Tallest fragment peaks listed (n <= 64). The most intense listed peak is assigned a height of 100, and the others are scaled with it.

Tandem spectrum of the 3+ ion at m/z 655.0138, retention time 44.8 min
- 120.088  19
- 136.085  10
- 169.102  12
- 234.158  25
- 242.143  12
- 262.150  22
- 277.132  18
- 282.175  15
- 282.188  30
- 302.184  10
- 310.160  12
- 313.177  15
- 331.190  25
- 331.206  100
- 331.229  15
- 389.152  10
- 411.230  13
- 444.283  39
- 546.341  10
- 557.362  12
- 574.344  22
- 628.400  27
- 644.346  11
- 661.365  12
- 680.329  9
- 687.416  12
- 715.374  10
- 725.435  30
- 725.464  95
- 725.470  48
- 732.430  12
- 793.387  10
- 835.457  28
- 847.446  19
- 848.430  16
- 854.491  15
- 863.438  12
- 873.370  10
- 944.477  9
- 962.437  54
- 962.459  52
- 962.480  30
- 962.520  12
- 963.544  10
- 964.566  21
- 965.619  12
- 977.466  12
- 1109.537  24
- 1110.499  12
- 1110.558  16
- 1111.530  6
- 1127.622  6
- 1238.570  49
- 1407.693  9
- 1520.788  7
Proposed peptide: KANFLSADDFEPALIPSK - 0.99
Theoretical neutral mass: 1962.0098 Da
Precursor mass error: +5.0 ppm
Cleavages seen: 11 of 17
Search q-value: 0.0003
Order not fixed by the main ion series: K1-L5, P16-K18
Marked peaks:
313.177,y3-H2O+
331.190,y3+
411.230,internal EPAL
444.283,y4+
546.341,a5+
557.362,y5+
574.344,b5+
628.400,y6+
644.346,b6-NH3+
661.365,b6+
715.374,b7-NH3+
725.464,y7+
732.430,b7+
847.446,b8+
854.491,y8+
944.477,b9-H2O+
962.459,b9+
1109.537,b10+
1110.558,b10+ 13C
1238.570,b11+

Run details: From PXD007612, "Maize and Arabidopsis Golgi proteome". The study covers Arabidopsis thaliana and Zea mays. The proteins were cleaved with trypsin. The peptides were measured on TripleTOF 5600.